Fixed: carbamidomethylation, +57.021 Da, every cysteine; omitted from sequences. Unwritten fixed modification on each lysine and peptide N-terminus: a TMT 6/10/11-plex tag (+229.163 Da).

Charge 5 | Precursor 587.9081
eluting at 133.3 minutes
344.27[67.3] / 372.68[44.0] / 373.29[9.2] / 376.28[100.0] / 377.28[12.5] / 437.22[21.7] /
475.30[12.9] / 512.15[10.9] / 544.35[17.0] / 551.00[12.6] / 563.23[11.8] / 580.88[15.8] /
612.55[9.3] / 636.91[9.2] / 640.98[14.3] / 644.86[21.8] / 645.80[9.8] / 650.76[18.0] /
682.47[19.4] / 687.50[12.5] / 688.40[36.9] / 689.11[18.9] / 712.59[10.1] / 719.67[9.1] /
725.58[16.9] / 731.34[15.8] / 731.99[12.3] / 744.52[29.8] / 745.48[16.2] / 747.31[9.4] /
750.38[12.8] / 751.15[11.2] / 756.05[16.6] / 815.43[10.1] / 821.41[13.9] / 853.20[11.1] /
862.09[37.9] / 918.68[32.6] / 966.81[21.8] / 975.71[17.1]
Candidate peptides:
1. VEAPSLDVHMDSPDINIEGPDVK 90%
PTMs: only the fixed ones
Molecular formula: C122[13C]8H209N29[15N]2O43S
Precursor error: -0.3 ppm
Matched intensity: 52%
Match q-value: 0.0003
From protein: Neuroblast differentiation-associated protein AHNAK (AHNAK, Q09666)
Organism: Homo sapiens
Measured neutral mass: 2934.504 Da
Labelled peaks:
344.27[67.3] (y4^2+) / 372.68[44.0] (y5^2+) / 373.29[9.2] (?) / 376.28[100.0] (y1) / 377.28[12.5] (y1 iso1) / 437.22[21.7] (?) /
475.30[12.9] (y2) / 512.15[10.9] (?) / 544.35[17.0] (?) / 551.00[12.6] (y8^2+) / 563.23[11.8] (?) / 580.88[15.8] (?) /
612.55[9.3] (?) / 636.91[9.2] (?) / 640.98[14.3] (?) / 644.86[21.8] (?) / 645.80[9.8] (?) / 650.76[18.0] (?) /
682.47[19.4] (?) / 687.50[12.5] (y4) / 688.40[36.9] (?) / 689.11[18.9] (?) / 712.59[10.1] (b11^2+) / 719.67[9.1] (?) /
725.58[16.9] (?) / 731.34[15.8] (?) / 731.99[12.3] (?) / 744.52[29.8] (y5) / 745.48[16.2] (y5 iso1) / 747.31[9.4] (?) /
750.38[12.8] (?) / 751.15[11.2] (?) / 756.05[16.6] (b12^2+) / 815.43[10.1] (?) / 821.41[13.9] (?) / 853.20[11.1] (?) /
862.09[37.9] (b14^2+) / 918.68[32.6] (b15^2+) / 966.81[21.8] (?) / 975.71[17.1] (b16^2+)

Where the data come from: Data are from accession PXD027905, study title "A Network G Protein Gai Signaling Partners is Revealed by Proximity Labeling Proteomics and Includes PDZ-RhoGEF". Species sampled: Homo sapiens. The digestion used trypsin. Tandem mass spectra were obtained on Orbitrap Fusion by means of CID fragmentation. Fragment m/z values are accurate only to about 0.5.